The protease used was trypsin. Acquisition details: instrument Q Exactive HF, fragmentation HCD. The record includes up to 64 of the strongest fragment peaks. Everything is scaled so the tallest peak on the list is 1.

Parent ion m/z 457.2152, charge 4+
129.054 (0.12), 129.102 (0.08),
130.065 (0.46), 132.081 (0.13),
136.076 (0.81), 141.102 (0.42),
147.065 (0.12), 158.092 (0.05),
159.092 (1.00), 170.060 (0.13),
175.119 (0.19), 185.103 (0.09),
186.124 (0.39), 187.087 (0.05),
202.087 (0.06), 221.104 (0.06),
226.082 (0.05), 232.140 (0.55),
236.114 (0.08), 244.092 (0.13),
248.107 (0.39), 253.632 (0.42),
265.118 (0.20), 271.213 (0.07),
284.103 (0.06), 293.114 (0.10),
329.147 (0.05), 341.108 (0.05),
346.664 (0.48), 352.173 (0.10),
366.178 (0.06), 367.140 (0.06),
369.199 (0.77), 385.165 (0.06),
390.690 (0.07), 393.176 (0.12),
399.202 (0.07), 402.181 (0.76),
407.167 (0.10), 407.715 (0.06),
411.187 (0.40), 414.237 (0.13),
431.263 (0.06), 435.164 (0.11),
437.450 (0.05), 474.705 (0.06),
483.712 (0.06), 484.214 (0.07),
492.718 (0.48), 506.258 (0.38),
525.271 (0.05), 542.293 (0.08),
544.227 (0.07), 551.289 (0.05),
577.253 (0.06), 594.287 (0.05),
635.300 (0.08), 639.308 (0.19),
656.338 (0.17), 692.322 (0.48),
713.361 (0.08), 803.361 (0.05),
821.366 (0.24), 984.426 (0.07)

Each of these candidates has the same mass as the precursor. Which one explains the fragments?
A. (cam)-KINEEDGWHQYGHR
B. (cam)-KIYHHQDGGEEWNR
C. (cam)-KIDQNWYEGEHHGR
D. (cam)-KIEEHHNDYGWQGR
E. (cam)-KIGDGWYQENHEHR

Final answer: C, (cam)-KIDQNWYEGEHHGR.

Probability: 85%
Assigned peaks:
136.076: immonium Y
141.102: b2-H2O++
158.092: y1-NH3+
159.092: immonium W
175.119: y1+
185.103: y3++
186.124: b1+
232.140: y2+
244.092: internal-DQ
253.632: y4++
265.118: internal-YE-CO
271.213: a2+
293.114: internal-YE
346.664: y6++
352.173: y3-NH3+
369.199: y3+
402.181: y7-H2O++
411.187: y7++
414.237: b3+
483.712: y8-H2O++
484.214: y8-H2O++ 13C
492.718: y8++
506.258: y4+
525.271: b4-NH3+
542.293: b4+
635.300: y5+
639.308: b5-NH3+
656.338: b5+
692.322: y6+
803.361: y7-H2O+
821.366: y7+
984.426: y8+